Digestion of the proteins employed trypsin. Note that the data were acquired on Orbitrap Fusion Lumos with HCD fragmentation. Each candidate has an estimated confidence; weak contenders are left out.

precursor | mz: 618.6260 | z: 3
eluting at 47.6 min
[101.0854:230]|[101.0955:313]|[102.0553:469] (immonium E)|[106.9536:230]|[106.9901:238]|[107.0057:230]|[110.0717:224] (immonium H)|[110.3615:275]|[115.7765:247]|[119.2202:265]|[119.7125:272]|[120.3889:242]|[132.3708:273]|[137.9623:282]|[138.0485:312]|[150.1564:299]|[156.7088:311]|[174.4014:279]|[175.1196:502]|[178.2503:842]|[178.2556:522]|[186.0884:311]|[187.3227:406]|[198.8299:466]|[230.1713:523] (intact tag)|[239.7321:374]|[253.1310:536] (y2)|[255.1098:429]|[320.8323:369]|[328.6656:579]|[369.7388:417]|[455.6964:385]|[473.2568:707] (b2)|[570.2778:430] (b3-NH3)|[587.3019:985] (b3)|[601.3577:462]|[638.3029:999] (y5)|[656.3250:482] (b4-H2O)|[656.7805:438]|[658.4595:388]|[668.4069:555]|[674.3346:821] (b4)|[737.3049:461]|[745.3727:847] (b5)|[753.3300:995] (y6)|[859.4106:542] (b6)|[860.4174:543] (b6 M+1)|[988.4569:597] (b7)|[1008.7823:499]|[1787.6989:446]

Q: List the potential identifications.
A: [TMT6plex]-NENSANEIDNDRPH
Reliability: secure, 99%

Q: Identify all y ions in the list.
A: y2, y5 and y6.

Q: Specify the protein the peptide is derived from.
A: Sialate O-acetylesterase domain-containing protein (Dhaf_1596, B8FPC0), residues 236 to 249.

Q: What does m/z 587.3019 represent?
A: It is b3 at m/z 587.3019: the first 3 residues (NEN), charge 1+.